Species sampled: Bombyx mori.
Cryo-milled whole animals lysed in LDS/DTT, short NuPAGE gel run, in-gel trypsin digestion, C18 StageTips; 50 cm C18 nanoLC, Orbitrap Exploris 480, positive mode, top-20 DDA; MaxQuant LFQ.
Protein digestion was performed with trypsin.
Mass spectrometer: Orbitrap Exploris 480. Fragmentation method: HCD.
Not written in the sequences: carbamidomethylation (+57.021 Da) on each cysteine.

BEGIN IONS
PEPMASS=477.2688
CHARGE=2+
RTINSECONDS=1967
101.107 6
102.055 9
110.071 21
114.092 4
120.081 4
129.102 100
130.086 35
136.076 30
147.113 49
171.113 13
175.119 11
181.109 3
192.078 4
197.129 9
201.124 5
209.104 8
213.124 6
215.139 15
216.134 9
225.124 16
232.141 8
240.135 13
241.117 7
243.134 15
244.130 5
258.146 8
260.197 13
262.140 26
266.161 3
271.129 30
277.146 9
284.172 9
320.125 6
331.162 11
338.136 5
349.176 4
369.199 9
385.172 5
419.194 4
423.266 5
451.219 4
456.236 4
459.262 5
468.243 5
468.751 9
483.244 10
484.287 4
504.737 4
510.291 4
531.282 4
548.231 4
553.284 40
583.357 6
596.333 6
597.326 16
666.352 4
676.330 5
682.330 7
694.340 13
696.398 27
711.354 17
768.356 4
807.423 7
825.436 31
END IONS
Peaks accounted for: y1 +K 147.113, y2 +I 260.197, y3 +Y 423.266, y4 +S 510.291, y5 +S 597.326, y6 +V 696.398, y7 +E 825.436, b2 +KE 258.146, b5 +VSS 531.282, b6 +Y 694.340, b7 +I 807.423, y1-18 129.102, y1-17 130.086, b2-18 240.135, b2-17 241.117, b6-18 676.330, a1 101.107, a6 666.352, precursor-17(2+) 468.751, internal SSY-18 320.125, internal SSY 338.136, internal SSYI 451.219, imm E 102.055, imm Y 136.076
Putative peptide: KEVSSYIK (almost certain)
PTMs: none
Formula: C43H72N10O14
Calculated mass: 952.5229 Da
Share of listed intensity explained: 52%
Measured neutral mass: 952.523 Da